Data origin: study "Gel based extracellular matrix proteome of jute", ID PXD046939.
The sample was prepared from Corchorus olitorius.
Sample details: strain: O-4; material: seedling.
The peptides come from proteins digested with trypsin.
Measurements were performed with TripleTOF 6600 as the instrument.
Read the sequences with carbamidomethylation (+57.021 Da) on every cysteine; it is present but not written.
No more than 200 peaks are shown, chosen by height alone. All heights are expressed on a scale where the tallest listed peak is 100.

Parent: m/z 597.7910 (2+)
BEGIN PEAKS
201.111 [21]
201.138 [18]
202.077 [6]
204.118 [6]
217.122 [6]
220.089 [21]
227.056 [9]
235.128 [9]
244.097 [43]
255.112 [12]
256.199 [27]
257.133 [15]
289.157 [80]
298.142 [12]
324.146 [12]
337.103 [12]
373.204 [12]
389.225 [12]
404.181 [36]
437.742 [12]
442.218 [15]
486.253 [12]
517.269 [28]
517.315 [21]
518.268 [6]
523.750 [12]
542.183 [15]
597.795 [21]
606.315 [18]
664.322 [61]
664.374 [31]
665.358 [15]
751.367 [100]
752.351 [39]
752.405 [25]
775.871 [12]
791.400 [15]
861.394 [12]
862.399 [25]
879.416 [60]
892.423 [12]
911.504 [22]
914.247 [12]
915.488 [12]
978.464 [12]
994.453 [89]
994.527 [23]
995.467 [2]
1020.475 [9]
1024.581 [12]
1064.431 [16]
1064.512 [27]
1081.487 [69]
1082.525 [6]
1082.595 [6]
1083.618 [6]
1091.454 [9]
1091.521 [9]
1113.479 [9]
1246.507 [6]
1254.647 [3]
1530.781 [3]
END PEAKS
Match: LSDQSFIDNR
Match confidence: confident
PTMs: none
Formula: C50H79N15O19
Monoisotopic mass: 1193.5677 Da
Matched intensity: 50%
Backbone bonds with an ion: 9 of 9
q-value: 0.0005
Protein: ThiJ/PfpI (COLO4_17592, A0A1R3JC81)
Protein positions: 384-393
Measured neutral mass: 1193.567 Da
Fragment ions: 289.157 y2+, 298.142 b3-H2O+, 324.146 y5-NH3++, 404.181 y3+, 517.269 y4+, 518.268 y4+ isotope, 597.795 prec++, 664.322 y5+, 751.367 y6+, 791.400 b7+, 861.394 y7-H2O+, 862.399 y7-NH3+, 879.416 y7+, 994.453 y8+, 995.467 y8+ isotope, 1020.475 b9+, 1064.431 y9-NH3+, 1081.487 y9+